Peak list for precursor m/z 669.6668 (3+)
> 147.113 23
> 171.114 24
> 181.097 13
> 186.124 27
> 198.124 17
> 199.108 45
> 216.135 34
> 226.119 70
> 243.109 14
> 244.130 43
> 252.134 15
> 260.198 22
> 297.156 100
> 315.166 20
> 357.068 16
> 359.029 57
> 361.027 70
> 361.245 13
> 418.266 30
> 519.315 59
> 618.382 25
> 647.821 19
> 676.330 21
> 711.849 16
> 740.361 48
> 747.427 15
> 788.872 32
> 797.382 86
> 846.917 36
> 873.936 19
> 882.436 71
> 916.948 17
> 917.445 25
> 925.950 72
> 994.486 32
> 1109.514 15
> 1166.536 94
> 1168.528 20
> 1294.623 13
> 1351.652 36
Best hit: (+57.02)-VSAVNGAGKGDSC(+57.02)EVTGTIK [medium, 80%] / another sequence or form [very low, 20%]
Precursor neutral mass: 2005.979 Da
What each peak is: y1 (147.113); y2 (260.198); y3 (361.245); y4 (418.266); y5 (519.315); y6 (618.382); y7 (747.427); y9 (994.486); y10 (1109.514); y11 (1166.536); y12 (1294.623); y12(2+) (647.821); y13 (1351.652); y13(2+) (676.330); y14(2+) (711.849); y15(2+) (740.361); y16(2+) (797.382); y17(2+) (846.917); y18(2+) (882.436); y19(2+) (925.950); b2 (244.130); b3 (315.166); y16-NH3(2+) (788.872); y19-H2O(2+) (916.948); y19-NH3(2+) (917.445); b2-H2O (226.119); b3-H2O (297.156); a2 (216.135); internal-AV (171.114); internal-GK (186.124); internal-NGA (243.109)

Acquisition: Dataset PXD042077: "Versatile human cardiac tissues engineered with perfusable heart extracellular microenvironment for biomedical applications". The material is from Sus scrofa domesticus. Porcine hearts decellularized and processed to ECM hydrogel; bottom-up proteomics digestion; LC-MS/MS on Q Exactive HF. The sample: material: decellularized heart extracellular matrix hydrogel. The proteins were cleaved with trypsin. The instrument in this experiment was Q Exactive HF; ions were fragmented by HCD.